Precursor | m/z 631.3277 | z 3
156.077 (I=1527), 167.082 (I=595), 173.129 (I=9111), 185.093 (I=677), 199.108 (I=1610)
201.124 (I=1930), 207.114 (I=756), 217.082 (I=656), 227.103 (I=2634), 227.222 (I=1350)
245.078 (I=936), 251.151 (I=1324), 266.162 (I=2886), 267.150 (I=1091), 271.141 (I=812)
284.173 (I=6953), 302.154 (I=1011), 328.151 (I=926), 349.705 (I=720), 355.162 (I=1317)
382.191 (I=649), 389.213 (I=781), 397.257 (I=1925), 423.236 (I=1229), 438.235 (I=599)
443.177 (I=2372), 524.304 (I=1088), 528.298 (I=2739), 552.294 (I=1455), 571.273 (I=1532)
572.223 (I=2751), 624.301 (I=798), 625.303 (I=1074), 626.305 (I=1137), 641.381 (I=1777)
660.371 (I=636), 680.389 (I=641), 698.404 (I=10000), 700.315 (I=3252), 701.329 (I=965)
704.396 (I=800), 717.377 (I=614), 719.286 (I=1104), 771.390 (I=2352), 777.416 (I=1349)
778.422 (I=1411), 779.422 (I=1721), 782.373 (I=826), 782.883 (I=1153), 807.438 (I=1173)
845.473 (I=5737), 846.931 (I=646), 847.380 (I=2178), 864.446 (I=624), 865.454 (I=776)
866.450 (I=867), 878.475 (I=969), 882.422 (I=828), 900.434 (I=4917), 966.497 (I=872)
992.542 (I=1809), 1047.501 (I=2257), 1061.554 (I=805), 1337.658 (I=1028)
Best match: SIKPETDEFFGLMLHK
P(correct): 99%
PTMs: none | Elemental formula: C87H134N20O25S | Calculated mass: 1890.9550 Da | Explained intensity: 68% | Bonds covered: 10 of 15 | Protein match: Lysosome membrane protein 2 isoform X1 (scarb2b, A0A2R8Q7M1) | Taxon: Danio rerio
Assigned peaks:
156.077 (I=1527) ?, 167.082 (I=595) ?, 173.129 (I=9111) a2, 185.093 (I=677) ?, 199.108 (I=1610) int PE-CO
201.124 (I=1930) b2, 207.114 (I=756) ?, 217.082 (I=656) int TD, 227.103 (I=2634) int PE, 227.222 (I=1350) ?
245.078 (I=936) int DE, 251.151 (I=1324) int LH, 266.162 (I=2886) y2-H2O, 267.150 (I=1091) ?, 271.141 (I=812) ?
284.173 (I=6953) y2, 302.154 (I=1011) int GLM, 328.151 (I=926) int PET, 349.705 (I=720) y6(2+), 355.162 (I=1317) ?
382.191 (I=649) int MLH, 389.213 (I=781) ?, 397.257 (I=1925) y3, 423.236 (I=1229) y7(2+), 438.235 (I=599) ?
443.177 (I=2372) int PETD, 524.304 (I=1088) ?, 528.298 (I=2739) y4, 552.294 (I=1455) y9-H2O(2+), 571.273 (I=1532) ?
572.223 (I=2751) int PETDE, 624.301 (I=798) ?, 625.303 (I=1074) ?, 626.305 (I=1137) b11(2+), 641.381 (I=1777) y5
660.371 (I=636) ?, 680.389 (I=641) ?, 698.404 (I=10000) y6, 700.315 (I=3252) ?, 701.329 (I=965) ?
704.396 (I=800) ?, 717.377 (I=614) ?, 719.286 (I=1104) int PETDEF, 771.390 (I=2352) b7, 777.416 (I=1349) ?
778.422 (I=1411) ?, 779.422 (I=1721) ?, 782.373 (I=826) ?, 782.883 (I=1153) ?, 807.438 (I=1173) ?
845.473 (I=5737) y7, 846.931 (I=646) ?, 847.380 (I=2178) ?, 864.446 (I=624) ?, 865.454 (I=776) ?
866.450 (I=867) ?, 878.475 (I=969) ?, 882.422 (I=828) b8-H2O, 900.434 (I=4917) b8, 966.497 (I=872) ?
992.542 (I=1809) y8, 1047.501 (I=2257) b9, 1061.554 (I=805) ?, 1337.658 (I=1028) y11

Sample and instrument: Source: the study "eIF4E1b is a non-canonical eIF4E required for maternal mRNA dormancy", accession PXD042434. The sample was prepared from Danio rerio. Digestion of the proteins employed trypsin. Fragmented by HCD.